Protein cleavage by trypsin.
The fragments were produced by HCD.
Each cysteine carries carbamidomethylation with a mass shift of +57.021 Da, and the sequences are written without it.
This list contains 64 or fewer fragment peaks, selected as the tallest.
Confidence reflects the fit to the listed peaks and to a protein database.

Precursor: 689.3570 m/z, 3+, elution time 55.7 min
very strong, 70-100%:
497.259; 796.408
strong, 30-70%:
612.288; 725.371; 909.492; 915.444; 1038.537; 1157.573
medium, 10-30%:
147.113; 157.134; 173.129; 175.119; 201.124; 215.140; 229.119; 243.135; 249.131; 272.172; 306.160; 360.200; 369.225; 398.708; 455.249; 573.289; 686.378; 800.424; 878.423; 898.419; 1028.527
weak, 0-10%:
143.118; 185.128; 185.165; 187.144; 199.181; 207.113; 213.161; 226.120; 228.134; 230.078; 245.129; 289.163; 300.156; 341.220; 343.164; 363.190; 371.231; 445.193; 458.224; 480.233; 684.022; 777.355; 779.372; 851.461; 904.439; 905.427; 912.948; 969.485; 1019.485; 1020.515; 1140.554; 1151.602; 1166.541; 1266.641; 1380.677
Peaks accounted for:
| m/z | ion |
|---|---|
| 175.119 | y1 |
| 289.163 | y2 |
| 360.200 | y3 |
| 497.259 | y4 |
| 249.131 | y4 2+ |
| 612.288 | y5 |
| 725.371 | y6 |
| 363.190 | y6 2+ |
| 796.408 | y7 |
| 398.708 | y7 2+ |
| 909.492 | y8 |
| 455.249 | y8 2+ |
| 1038.537 | y9 |
| 1266.641 | y11 |
| 912.948 | y16 2+ |
| 969.485 | y17 2+ |
| 371.231 | b3 |
| 573.289 | b5 |
| 686.378 | b6 |
| 800.424 | b7 |
| 915.444 | b8 |
| 458.224 | b8 2+ |
| 1028.527 | b9 |
| 1157.573 | b10 |
| 480.233 | y4-NH3 |
| 1020.515 | y9-H2O |
| 898.419 | b8-NH3 |
| 1140.554 | b10-NH3 |
| 157.134 | IA-CO internal |
| 185.128 | IA internal |
| 201.124 | DI-CO internal |
| 215.140 | LE-CO internal |
| 228.134 | IN internal |
| 229.119 | DI internal |
| 230.078 | ND internal |
| 243.135 | LE internal |
| 300.156 | ALD internal |
| 343.164 | DIN internal |
| 445.193 | LESD internal |
Top hit: KLESDINDLEIALDHANR
Conf.: high, 99%
Mods: none
Mass error: +2.5 ppm
Explained intensity: 80%
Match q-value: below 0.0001
Neutral mass: 2065.049 Da